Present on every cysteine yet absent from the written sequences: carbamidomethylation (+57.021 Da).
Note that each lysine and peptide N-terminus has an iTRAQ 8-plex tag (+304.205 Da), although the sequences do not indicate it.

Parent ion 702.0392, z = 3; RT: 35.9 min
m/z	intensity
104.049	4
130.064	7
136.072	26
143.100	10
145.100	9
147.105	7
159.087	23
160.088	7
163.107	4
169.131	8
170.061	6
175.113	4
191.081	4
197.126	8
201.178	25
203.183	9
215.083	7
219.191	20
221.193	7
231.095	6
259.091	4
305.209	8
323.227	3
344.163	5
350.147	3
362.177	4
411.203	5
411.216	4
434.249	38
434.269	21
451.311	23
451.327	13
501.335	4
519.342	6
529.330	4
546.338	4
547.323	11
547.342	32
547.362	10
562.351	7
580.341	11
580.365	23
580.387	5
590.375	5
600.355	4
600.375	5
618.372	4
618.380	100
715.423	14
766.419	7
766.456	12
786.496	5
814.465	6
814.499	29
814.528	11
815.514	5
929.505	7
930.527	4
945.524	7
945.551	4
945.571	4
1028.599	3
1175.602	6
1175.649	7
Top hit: EIAPVMTEYWEK
Estimated confidence: 0.99
Chemical formula: C83[13C]14H150N20[15N]2O27S
Explained intensity: 43%
Bond coverage: 9 of 11
Precursor neutral mass: 2103.096 Da
Order taken from the database: T7-E8, Y9-W10
Fragment ions:
  434.249 b1
  451.311 y1
  519.342 a2
  529.330 b2-H2O
  547.342 b2
  562.351 y2-H2O
  580.365 y2
  590.375 a3
  600.375 b3-H2O
  618.380 b3
  715.423 b4
  814.499 b5
  929.505 y4
  945.551 b6
  1175.649 b8

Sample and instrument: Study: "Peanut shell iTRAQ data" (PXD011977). Sample origin: Arachis hypogaea. Sample details: run type: fraction series; material: shell; extract: high-pH reversed-phase peptide fraction; itraq channels: mixed treatment conditions. The peptides come from proteins digested with trypsin. Source instrument: TripleTOF 5600.